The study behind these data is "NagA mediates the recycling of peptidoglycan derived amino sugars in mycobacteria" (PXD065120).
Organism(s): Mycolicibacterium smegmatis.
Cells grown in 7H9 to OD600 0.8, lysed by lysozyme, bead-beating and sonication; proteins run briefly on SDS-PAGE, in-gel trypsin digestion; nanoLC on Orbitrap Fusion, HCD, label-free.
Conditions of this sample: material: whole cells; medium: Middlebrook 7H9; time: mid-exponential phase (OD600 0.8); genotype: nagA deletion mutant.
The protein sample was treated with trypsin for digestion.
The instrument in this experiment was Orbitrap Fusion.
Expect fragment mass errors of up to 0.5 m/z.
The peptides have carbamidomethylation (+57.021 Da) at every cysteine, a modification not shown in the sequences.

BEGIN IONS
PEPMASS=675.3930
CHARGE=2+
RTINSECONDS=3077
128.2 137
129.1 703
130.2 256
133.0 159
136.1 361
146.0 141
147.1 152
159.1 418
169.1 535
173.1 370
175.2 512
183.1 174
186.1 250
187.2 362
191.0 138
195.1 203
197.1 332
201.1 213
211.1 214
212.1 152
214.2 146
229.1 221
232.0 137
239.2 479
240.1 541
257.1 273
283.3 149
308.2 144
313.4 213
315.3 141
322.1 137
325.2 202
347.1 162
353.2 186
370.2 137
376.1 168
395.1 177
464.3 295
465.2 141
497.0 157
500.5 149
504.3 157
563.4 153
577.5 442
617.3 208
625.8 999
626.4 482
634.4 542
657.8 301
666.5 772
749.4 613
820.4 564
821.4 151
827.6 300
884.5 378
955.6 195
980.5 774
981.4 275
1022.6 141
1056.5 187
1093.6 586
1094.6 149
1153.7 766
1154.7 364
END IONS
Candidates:
1. VPPTAGPTEIIVR (prob. 99%)
Modified residues: none
Elemental formula: C61H104N16O18
Monoisotopic mass: 1348.7715 Da
Precursor error: -0.0 ppm
Cleavages seen: 8 of 12
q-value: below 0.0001
Protein: SIMPL domain-containing protein (MSMEG_6215, A0R5J6)
Residues: 14-26
Stretches of unproven order: P7-E9, I10-V12
Interpreted peaks: 175.2 = y1; 500.5 = y4; 827.6 = y7; 884.5 = y8; 955.6 = y9; 1056.5 = y10; 1153.7 = y11; 577.5 = y11^2; 625.8 = y12^2; 197.1 = b2; 395.1 = b4; 370.2 = y3-NH3; 169.1 = a2; 666.5 = parent-H2O^2; 1154.7 = y11+i